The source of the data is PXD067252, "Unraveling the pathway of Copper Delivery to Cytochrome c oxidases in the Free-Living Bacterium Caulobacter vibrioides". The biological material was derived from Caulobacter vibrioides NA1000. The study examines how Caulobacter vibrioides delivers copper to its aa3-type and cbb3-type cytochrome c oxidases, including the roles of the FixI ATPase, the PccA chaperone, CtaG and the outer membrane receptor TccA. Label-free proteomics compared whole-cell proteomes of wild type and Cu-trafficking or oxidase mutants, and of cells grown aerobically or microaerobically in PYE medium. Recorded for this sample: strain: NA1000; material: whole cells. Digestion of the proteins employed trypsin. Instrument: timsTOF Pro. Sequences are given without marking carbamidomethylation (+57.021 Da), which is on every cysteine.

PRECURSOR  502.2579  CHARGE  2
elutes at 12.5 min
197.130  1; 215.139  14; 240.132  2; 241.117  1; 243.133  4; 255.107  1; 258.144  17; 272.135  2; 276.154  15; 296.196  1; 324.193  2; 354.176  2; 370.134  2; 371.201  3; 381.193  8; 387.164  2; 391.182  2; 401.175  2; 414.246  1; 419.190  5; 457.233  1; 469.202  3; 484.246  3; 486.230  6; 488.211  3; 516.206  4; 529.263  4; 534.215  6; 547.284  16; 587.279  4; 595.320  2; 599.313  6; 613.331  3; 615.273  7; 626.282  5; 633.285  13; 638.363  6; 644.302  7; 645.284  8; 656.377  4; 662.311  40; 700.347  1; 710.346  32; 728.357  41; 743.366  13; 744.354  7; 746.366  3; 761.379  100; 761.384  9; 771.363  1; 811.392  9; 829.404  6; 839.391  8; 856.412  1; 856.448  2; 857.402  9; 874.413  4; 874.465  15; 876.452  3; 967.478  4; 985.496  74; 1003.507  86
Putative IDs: {"EIVDRDEK": 0.99}
Modifications: none; Elemental formula: C41H70N12O17; Calculated mass: 1002.4982 Da; Error: +3.0 ppm; Bonds covered: 7 of 7; Source protein: Threonine--tRNA ligase (thrS, B8GZS7); Residues: 131-138; Precursor neutral mass: 1002.501 Da; Stretches of unproven order: none
Fragment ions:
a2	215.14
b2	243.13
y2-H2O	258.14
int DR	272.14
y2	276.15
b3-H2O	324.19
int VDR	371.20
y6^2	381.19
int DRD	387.16
y3	391.18
b4	457.23
int VDRD	486.23
int DRDE	516.21
y4	547.28
b5-H2O	595.32
b5	613.33
y5-H2O	644.30
y5-NH3	645.28
y5	662.31
b6-H2O	710.35
b6	728.36
y6-H2O	743.37
y6-NH3	744.35
y6	761.38
a7	829.40
b7-H2O	839.39
y7-H2O	856.45
b7	857.40
y7	874.47
prec	1003.51